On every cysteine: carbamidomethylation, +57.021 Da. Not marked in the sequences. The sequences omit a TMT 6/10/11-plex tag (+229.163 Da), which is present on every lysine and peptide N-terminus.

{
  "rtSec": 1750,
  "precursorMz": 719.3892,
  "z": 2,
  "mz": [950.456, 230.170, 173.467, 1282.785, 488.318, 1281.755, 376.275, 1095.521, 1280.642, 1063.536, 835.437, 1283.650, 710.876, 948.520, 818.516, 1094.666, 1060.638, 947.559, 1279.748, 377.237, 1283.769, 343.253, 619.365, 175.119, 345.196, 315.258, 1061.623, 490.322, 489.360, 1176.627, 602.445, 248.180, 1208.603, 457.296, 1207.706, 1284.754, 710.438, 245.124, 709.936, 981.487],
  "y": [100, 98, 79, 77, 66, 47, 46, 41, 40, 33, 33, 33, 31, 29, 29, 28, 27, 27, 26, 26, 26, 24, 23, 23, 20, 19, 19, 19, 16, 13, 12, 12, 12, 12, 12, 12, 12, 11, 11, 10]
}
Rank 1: LNFCADLLSR
Match probability: 99%
Modified residues: only the fixed ones | Calculated monoisotopic mass: 1436.7649 Da | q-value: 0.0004 | Source protein: Bromo domain-containing protein (CTHT_0038800, G0S8N9) | Species: Chaetomium thermophilum | Residues whose order the peaks leave open: F3-A5
Matched peaks: 175.119 [y1+], 230.170 [intact tag], 245.124 [y2-NH3+], 315.258 [a1+], 343.253 [b1+], 457.296 [b2+], 488.318 [y4+], 710.876 [precursor-NH3++], 835.437 [b5+], 950.456 [b6+], 981.487 [y8+], 1063.536 [b7+], 1095.521 [y9+], 1176.627 [b8+]
Probable co-eluting peptide: FLESELIK [z=2] - 376.275 [y1+], 489.360 [y2+], 490.322 [b2+], 602.445 [y3+], 619.365 [b3+], 818.516 [y5+], 947.559 [y6+], 948.520 [b6+], 1060.638 [y7+]

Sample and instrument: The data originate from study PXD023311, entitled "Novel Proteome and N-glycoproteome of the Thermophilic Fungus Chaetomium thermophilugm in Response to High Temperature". Material from Thermochaetoides thermophila was analysed. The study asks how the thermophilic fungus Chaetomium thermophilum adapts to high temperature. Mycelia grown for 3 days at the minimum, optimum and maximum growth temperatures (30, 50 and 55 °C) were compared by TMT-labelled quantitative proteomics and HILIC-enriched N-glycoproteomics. Digestion was done with trypsin. Fragmentation was carried out by HCD, with Q Exactive Plus as the instrument.